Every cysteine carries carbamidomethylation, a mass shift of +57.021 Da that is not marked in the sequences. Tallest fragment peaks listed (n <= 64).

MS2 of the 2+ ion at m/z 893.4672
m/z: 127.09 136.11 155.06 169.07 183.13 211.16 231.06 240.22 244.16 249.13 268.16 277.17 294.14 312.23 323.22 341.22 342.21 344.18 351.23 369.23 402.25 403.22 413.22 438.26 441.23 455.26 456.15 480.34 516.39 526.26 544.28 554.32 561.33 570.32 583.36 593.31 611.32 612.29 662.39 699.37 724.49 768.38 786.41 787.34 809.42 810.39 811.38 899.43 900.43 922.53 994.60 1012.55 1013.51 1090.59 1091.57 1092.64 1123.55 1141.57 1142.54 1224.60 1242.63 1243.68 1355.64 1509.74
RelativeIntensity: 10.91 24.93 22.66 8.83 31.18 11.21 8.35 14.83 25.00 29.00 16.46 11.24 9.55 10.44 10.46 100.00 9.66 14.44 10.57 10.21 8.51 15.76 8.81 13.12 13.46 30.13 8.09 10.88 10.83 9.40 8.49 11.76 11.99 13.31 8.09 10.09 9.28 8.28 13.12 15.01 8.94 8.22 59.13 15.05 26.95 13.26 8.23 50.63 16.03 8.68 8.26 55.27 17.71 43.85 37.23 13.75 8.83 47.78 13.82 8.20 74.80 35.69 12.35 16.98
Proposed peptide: LYGPITELLSEDNPPK - 99%
Precursor mass error: +0.1 ppm
Intensity explained: 63%
Bonds covered: 12 of 15
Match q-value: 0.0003
Neutral mass: 1784.920 Da
Stretches of unproven order: L1-Y2, G3-P4, P15-K16
Annotated peaks:
  341.22 y3
  1242.63 y11
  786.41 y7
  1012.55 y9
  899.43 y8
  1141.57 y10
  1243.68 y11 isotope
  455.26 y4
  249.13 a2
  244.16 y2
  136.11 immonium Y
  1013.51 y9 isotope
  1509.74 y14
  900.43 y8 isotope
  403.22 a4
  787.34 y7 isotope
  699.37 y6
  1142.54 y10 isotope
  570.32 y5
  438.26 y4-NH3
  1355.64 y12
  277.17 b2
  516.39 a5
  323.22 y3-H2O
  526.26 b5-H2O
  1123.55 y10-H2O
  413.22 b4-H2O
  544.28 b5
  768.38 y7-H2O
  1224.60 y11-H2O
  456.15 y4 isotope

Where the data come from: Sample organism: Solanum lycopersicum. Recorded for this sample: strain: Micro-Tom; material: fruit plastoglobules. Digestion protease: trypsin. Acquired on Orbitrap Exploris 480. Low-resolution MS/MS; allow 0.5 m/z on fragment masses.